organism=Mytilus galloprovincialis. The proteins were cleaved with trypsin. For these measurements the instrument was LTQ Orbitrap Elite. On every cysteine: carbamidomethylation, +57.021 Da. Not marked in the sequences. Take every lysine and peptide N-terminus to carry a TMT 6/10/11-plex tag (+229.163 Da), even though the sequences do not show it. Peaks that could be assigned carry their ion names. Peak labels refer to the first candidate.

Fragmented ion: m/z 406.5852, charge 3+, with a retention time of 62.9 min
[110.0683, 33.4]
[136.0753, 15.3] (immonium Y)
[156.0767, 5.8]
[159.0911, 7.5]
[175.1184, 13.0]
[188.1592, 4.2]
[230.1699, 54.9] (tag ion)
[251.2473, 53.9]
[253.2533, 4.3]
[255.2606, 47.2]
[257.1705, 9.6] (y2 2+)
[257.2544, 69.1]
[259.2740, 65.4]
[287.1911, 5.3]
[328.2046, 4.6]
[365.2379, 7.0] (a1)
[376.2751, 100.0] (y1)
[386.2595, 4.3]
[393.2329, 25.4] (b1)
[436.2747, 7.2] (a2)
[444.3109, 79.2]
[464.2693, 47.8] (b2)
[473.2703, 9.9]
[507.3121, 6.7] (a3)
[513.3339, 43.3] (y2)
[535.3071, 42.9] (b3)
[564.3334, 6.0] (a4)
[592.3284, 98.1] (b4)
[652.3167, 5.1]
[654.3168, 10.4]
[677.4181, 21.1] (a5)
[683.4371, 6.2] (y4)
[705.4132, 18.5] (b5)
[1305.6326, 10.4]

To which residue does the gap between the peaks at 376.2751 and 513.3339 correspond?
A gap of 137.0588 fits histidine (H), residue mass 137.0589.

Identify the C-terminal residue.
K (lysine).

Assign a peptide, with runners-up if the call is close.
YAAGLHK (99%)

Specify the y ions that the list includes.
y1, y2 and y4.

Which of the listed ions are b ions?
b1, b2, b3, b4 and b5.